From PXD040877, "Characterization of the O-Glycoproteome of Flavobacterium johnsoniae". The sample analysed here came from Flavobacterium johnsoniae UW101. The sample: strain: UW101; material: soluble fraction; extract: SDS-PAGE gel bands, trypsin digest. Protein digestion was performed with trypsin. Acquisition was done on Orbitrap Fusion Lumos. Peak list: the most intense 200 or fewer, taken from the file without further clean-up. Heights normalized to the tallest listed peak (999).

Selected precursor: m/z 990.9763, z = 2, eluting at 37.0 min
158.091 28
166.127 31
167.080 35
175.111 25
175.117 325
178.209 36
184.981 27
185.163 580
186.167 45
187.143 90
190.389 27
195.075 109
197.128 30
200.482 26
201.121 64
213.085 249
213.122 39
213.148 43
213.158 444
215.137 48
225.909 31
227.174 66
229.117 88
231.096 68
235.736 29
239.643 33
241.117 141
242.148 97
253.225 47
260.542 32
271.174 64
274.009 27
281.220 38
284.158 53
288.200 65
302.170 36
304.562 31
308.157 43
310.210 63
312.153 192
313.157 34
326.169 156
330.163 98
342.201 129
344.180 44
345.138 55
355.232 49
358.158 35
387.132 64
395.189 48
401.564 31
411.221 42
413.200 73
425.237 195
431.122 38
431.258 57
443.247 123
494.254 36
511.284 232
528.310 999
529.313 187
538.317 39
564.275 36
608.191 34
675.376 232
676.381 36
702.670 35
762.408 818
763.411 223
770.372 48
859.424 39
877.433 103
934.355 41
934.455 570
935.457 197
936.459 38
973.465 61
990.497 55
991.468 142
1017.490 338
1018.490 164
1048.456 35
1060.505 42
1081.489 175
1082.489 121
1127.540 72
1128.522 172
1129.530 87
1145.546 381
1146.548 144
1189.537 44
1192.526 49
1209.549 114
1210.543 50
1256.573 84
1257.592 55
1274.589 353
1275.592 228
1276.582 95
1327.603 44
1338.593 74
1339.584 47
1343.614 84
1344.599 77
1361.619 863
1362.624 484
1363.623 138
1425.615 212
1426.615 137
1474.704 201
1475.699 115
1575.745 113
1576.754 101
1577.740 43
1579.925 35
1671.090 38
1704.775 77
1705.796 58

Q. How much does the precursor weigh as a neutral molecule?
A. Evaluating 2 × (m/z − 1.00728) gives 1979.938 Da.

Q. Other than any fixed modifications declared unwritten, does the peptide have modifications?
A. Yes. Reportable: oxidation on M9 and methylation on E15.

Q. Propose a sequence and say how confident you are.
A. LVETLSEQM(ox)GDSFPE(me)IR
Conf.: strong, 90%
Lower-ranked matches: n/a

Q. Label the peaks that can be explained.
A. 175.117 (y1+); 288.200 (y2+); 431.258 (y3+); 528.310 (y4+); 675.376 (y5+); 762.408 (y6+); 877.433 (y7+); 934.455 (y8+); 1081.489 (y9+); 1209.549 (y10+); 1338.593 (y11+); 1425.615 (y12+); 213.158 (b2+); 342.201 (b3+); 443.247 (b4+); 158.091 (y1-NH3+); 271.174 (y2-NH3+); 511.284 (y4-NH3+); 859.424 (y7-H2O+); 1017.490 (y9-CH4SO+); 1145.546 (y10-CH4SO+); 1192.526 (y10-NH3+); 1274.589 (y11-CH4SO+); 1361.619 (y12-CH4SO+); 1474.704 (y13-CH4SO+); 1575.745 (y14-CH4SO+); 425.237 (b4-H2O+); 538.317 (b5-H2O+); 185.163 (a2+); 187.143 (int(TL-CO)); 197.128 (int(TL-H2O)); 201.121 (int(LS)); 213.085 (int(ET-H2O)); 213.122 (int(PE(me)-CO)); 215.137 (int(TL)); 229.117 (int(VE)); 231.096 (int(ET)); 241.117 (int(PE(me))); 284.158 (int(TLS-H2O)); 302.170 (int(TLS)); 312.153 (int(VET-H2O)); 326.169 (int(ETL-H2O)); 330.163 (int(VET)); 344.180 (int(ETL)); 345.138 (int(SEQ)); 186.167 (a2+ M+1); 313.157 (int(VET-H2O) M+1); 529.313 (y4+ M+1); 676.381 (y5+ M+1); 763.411 (y6+ M+1); 935.457 (y8+ M+1); 936.459 (y8+ M+2); 1018.490 (y9-CH4SO+ M+1); 1082.489 (y9+ M+1); 1146.548 (y10-CH4SO+ M+1); 1210.543 (y10+ M+1); 1275.592 (y11-CH4SO+ M+1); 1362.624 (y12-CH4SO+ M+1); 1363.623 (y12-CH4SO+ M+2); 1426.615 (y12+ M+1); 1475.699 (y13-CH4SO+ M+1); 1576.754 (y14-CH4SO+ M+1)

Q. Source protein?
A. Alanine--tRNA ligase (alaS, A5FIP9), residues 346 to 362.